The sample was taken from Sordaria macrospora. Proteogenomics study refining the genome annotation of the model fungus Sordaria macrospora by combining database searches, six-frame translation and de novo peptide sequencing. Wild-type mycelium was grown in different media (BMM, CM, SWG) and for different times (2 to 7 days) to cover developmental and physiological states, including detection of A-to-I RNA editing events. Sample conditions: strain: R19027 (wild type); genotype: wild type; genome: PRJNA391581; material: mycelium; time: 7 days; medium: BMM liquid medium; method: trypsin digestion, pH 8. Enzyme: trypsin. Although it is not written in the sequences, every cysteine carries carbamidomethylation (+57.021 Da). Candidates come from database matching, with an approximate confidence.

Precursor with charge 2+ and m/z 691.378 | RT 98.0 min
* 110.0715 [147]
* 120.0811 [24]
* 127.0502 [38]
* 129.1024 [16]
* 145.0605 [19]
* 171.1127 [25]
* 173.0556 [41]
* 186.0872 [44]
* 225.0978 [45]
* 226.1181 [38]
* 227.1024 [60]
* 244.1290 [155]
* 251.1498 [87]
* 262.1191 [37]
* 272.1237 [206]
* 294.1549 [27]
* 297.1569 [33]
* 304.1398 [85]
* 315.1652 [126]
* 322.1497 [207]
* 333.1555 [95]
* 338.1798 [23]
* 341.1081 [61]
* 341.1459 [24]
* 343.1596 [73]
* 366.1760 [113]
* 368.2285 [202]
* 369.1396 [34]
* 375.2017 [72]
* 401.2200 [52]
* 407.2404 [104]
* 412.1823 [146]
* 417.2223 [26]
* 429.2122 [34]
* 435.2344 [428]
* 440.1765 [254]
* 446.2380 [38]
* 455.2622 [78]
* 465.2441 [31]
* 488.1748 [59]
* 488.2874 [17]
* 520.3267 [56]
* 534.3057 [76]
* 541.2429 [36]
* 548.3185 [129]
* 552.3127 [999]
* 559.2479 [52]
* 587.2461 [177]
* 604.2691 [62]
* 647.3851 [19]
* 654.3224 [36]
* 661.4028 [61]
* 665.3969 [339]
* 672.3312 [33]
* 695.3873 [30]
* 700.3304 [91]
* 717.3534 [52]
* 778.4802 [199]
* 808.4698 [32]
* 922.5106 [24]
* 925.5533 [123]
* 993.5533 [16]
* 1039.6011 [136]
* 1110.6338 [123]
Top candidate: N[Deamidated]GVANFLLPSHLV
Estimated probability: 95%
Modifications: deamidation on N1 | Bonds covered: 9 of 12 | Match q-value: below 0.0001 | Residues whose order the peaks leave open: N1-G2, H11-V13
Peak annotations: 110.0715 imm(H); 120.0811 imm(F); 145.0605 a2; 171.1127 int. VA; 173.0556 b2; 186.0872 int. AN; 225.0978 int. SH; 244.1290 a3; 251.1498 int. HL; 262.1191 int. NF; 272.1237 b3; 304.1398 int. PSH-H2O; 315.1652 a4; 322.1497 int. PSH; 333.1555 int. ANF; 338.1798 int. SHL; 343.1596 b4; 368.2285 y3; 375.2017 int. NFL; 435.2344 int. LPSH; 440.1765 b5-NH3; 446.2380 int. ANFL; 455.2622 y4; 488.2874 int. NFLL; 534.3057 y5-H2O; 552.3127 y5; 587.2461 b6-NH3; 604.2691 b6; 647.3851 y6-H2O; 665.3969 y6; 700.3304 b7-NH3; 717.3534 b7; 778.4802 y7; 925.5533 y8; 1039.6011 y9; 1110.6338 y10